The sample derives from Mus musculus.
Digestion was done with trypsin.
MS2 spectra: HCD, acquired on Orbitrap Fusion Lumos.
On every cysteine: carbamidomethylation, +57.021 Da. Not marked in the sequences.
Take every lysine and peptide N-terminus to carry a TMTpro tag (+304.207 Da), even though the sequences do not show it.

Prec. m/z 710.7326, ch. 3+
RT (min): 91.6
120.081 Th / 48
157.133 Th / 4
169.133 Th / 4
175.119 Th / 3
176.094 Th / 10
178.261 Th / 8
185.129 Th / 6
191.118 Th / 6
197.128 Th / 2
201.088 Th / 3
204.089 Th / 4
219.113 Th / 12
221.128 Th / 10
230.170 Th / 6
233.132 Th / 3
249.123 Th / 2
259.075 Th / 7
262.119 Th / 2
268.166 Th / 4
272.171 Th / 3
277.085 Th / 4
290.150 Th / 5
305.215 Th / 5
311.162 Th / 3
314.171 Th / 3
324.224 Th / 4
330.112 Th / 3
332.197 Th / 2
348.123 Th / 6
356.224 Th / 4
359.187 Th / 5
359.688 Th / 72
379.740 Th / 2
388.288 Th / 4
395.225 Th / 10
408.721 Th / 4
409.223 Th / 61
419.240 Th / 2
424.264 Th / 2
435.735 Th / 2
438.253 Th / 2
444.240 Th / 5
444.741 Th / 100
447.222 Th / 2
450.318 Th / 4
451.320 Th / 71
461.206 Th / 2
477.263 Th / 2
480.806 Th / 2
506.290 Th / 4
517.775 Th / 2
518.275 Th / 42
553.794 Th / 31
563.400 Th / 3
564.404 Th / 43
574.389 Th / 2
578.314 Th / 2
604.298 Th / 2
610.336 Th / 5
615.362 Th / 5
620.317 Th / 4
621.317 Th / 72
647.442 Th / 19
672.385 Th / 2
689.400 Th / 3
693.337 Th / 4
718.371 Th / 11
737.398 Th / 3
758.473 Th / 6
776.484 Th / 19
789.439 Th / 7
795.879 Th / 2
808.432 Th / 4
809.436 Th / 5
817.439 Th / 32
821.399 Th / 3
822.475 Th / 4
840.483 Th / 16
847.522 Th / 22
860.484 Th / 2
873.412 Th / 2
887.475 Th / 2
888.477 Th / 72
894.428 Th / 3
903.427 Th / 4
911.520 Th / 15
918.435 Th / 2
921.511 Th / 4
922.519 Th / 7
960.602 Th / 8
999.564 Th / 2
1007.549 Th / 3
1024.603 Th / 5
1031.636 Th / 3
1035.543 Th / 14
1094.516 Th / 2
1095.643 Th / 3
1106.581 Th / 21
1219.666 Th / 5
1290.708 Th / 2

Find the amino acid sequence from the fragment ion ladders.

Precursor m/z = 710.7326, charge = 3+, neutral mass = 2129.176 Da.

Reading the y ions from the C-terminus, with water plus a proton (19.018) as the start:
y1 451.320: +432.302 = K(+304.21)
y2 564.404: +113.084 = L/I
y4 840.483: +276.079 = a gap, perhaps E + M(+15.99)
y5 911.520: +71.037 = A
y6 1024.603: +113.083 = L/I
y7 1095.643: +71.040 = A
End of the y ladder to MH+: 1034.54 = a gap (residues unknown)

b ions, from the N-terminus, starting at a proton (1.007):
b2 506.290: +505.283 = a gap, perhaps N + S, after taking off the terminal +304.21
b3 621.317: +115.027 = D
b4 718.371: +97.054 = P
b5 817.439: +99.068 = V
b6 888.477: +71.038 = A
b7 1035.543: +147.066 = F
b8 1106.581: +71.038 = A
b9 1219.666: +113.085 = L/I
b10 1290.708: +71.042 = A

From these steps alone: [505.283]DPVAFALA[276.079]LK. L is written for L/I.

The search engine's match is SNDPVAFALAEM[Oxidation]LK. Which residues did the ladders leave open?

[TMTpro]-SN accounts for the 505.283 gap (calc. 505.282).
EM[Oxidation] accounts for the 276.079 gap (calc. 276.078).
Calculated mass 2129.169 Da; observed 2129.176 Da.

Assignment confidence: 99%
Fragment matches: 621.317 -> b(3), 888.477 -> b(6), 451.320 -> y(1), 120.081 -> imm. F, 564.404 -> y(2), 817.439 -> b(5), 847.522 -> y(5)-CH4SO, 1106.581 -> b(8), 776.484 -> y(4)-CH4SO, 647.442 -> y(3)-CH4SO, 840.483 -> y(4), 911.520 -> y(5), 1035.543 -> b(7), 219.113 -> internal AF, 718.371 -> b(4), 960.602 -> y(6)-CH4SO, 789.439 -> a(5), 259.075 -> internal EM[Oxidation]-H2O, 191.118 -> internal AF-CO, 348.123 -> internal AEM[Oxidation], 185.129 -> internal AL, 290.150 -> internal AFA, 1219.666 -> b(9), 1024.603 -> y(6), 305.215 -> whole tag, 169.133 -> internal PV-CO, 822.475 -> y(4)-H2O, 324.224 -> y(3)-CH4SO²⁺, 268.166 -> internal PVA, 506.290 -> b(2), 356.224 -> y(3)²⁺, 157.133 -> internal AL-CO, 277.085 -> internal EM[Oxidation], 1007.549 -> a(7), 1031.636 -> y(7)-CH4SO, 314.171 -> internal LAE, 1095.643 -> y(7), 201.088 -> internal AE, 330.112 -> internal AEM[Oxidation]-H2O, 689.400 -> precursor-CH4SO³⁺, 860.484 -> a(6), 332.197 -> internal FAL, 197.128 -> internal PV, 1290.708 -> b(10), 461.206 -> internal LAEM[Oxidation]
Apparently also in the isolation window: GDTDQASNILASFGLSAR, 3+, precursor 709.70. Ions: 175.119 -> y(1), 477.263 -> b(2), 578.314 -> b(3), 693.337 -> b(4), 737.398 -> y(7), 808.432 -> y(8), 821.399 -> b(5), 921.511 -> y(9)